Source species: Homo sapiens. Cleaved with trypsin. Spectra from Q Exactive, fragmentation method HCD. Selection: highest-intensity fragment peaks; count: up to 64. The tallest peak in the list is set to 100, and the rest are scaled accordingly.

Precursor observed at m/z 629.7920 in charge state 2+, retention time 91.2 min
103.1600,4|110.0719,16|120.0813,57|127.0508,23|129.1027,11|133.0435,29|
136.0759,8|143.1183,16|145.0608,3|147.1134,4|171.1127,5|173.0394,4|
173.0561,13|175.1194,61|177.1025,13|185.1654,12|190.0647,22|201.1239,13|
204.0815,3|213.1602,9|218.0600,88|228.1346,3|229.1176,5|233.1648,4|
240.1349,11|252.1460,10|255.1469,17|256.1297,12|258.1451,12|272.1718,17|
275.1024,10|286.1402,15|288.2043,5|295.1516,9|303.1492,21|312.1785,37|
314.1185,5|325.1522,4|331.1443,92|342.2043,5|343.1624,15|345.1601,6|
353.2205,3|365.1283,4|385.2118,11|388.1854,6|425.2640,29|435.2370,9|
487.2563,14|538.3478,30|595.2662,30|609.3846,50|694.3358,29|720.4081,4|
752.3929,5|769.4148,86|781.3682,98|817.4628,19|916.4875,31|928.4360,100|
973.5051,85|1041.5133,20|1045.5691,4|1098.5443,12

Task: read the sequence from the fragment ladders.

The precursor sits at m/z 629.7920 with charge 2+, so the neutral mass is 1257.569 Da.

Series: y; read from: C-terminus; start: water plus a proton (19.018):
y1 175.1194: +156.1016 = R
y2 272.1718: +97.0524 = P
y3 435.2370: +163.0652 = Y
y4 595.2662: +160.0292 = C(+57.02)
y5 694.3358: +99.0696 = V
y6 781.3682: +87.0324 = S
y7 928.4360: +147.0678 = F
y8 1041.5133: +113.0773 = L/I
y9 1098.5443: +57.0310 = G
MH+ exceeds the last y ion by 160.03, corresponding to C(+57.02)

The b series goes from the N-terminus, and its starting value is a proton (1.007):
b2 218.0600: +217.0527 = tentatively C(+57.02) + G, order unknown
b3 331.1443: +113.0843 = L/I

So the match is C(cam)GLFSVC(cam)YPR, and its mass works out to 1257.563 Da. Note that the steps do not separate L from I.

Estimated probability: 0.99
Identified fragments:
- imm(F), 120.0813
- a1, 133.0435
- imm(Y), 136.0759
- GL-CO internal, 143.1183
- GL internal, 171.1127
- y1, 175.1194
- a2, 190.0647
- b2, 218.0600
- y2-NH3, 255.1469
- y2, 272.1718
- a3, 303.1492
- b3, 331.1443
- y3, 435.2370
- y4, 595.2662
- y5, 694.3358
- y6, 781.3682
- y7, 928.4360
- y8, 1041.5133
- y9, 1098.5443